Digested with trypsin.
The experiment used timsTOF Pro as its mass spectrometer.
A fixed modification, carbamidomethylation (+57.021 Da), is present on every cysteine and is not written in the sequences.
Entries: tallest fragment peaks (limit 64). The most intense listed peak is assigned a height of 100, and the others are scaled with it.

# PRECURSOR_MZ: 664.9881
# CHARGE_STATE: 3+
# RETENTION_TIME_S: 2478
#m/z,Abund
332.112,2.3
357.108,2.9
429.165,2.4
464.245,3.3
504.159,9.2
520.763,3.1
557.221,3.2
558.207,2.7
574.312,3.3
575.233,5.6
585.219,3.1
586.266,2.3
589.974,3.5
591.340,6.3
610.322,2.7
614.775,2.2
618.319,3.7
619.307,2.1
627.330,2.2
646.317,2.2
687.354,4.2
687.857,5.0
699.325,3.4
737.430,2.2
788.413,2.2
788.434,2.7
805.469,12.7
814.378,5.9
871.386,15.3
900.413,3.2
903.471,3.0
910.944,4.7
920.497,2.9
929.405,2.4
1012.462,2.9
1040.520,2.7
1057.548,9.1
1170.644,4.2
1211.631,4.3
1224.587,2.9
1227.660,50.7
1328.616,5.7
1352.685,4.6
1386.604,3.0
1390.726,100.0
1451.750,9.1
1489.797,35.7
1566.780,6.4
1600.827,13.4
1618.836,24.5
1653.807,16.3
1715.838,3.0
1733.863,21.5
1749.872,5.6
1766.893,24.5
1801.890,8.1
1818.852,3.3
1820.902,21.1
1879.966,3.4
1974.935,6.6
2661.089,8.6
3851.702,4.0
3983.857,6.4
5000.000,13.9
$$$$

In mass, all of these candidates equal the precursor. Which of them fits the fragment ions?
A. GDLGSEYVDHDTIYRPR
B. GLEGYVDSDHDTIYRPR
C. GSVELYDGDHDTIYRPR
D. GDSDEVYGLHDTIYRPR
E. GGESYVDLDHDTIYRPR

D, that is, GDSDEVYGLHDTIYRPR. Compare the matched b and y ions: 7 for A, 6 for B, 5 for C, 14 for D and 6 for E.

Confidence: firm, 99%
Assigned peaks:
* 332.11 = SDE internal
* 357.11 = b4-18
* 504.16 = b5
* 520.76 = y8-17(2+)
* 574.31 = y4-17
* 585.22 = b6-18
* 591.34 = y4
* 687.35 = y11-17(2+)
* 687.86 = y11-17(2+) M+1
* 788.43 = y6-17
* 805.47 = y6
* 903.47 = y7-17
* 910.94 = y15(2+)
* 920.50 = y7
* 1040.52 = y8-17
* 1057.55 = y8
* 1170.64 = y9
* 1227.66 = y10
* 1390.73 = y11
* 1489.80 = y12
* 1600.83 = y13-18
* 1618.84 = y13
* 1715.84 = y14-18
* 1733.86 = y14
* 1818.85 = b16
* 1820.90 = y15
Looks chimeric with: LIISDVKEEDQGKYTVR (3+), giving y10 1224.59, y11 1352.69, y12 1451.75, y13 1566.78, y14 1653.81, y15 1766.89